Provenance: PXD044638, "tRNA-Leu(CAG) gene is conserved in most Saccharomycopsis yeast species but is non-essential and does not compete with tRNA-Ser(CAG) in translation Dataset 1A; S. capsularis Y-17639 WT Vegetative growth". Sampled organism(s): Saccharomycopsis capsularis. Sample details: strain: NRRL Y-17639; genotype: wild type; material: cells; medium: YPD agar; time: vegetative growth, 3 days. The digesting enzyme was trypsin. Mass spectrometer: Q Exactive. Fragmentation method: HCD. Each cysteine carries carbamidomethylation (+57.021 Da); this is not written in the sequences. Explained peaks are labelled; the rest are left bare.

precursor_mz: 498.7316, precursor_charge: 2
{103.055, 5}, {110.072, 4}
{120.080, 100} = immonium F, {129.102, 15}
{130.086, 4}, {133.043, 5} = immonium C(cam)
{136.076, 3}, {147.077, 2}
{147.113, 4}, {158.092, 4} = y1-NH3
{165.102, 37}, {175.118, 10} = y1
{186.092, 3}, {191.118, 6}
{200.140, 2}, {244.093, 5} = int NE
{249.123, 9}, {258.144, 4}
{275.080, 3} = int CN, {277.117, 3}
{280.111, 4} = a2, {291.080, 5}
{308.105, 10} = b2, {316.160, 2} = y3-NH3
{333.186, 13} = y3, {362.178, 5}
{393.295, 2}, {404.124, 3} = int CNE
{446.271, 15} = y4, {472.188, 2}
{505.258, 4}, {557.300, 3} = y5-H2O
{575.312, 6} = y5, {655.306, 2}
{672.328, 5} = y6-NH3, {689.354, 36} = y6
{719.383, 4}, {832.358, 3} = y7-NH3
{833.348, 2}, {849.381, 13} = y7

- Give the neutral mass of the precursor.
  995.449 Da, where the mass equals 2 times (m/z − 1.00728).

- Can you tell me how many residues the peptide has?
  Residues: 8.

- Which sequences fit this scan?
  #1 FCNELGTR | 99%

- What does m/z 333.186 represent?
  The ion y3 gives the peak at m/z 333.186; it corresponds to the last 3 residues (GTR), charge 1+.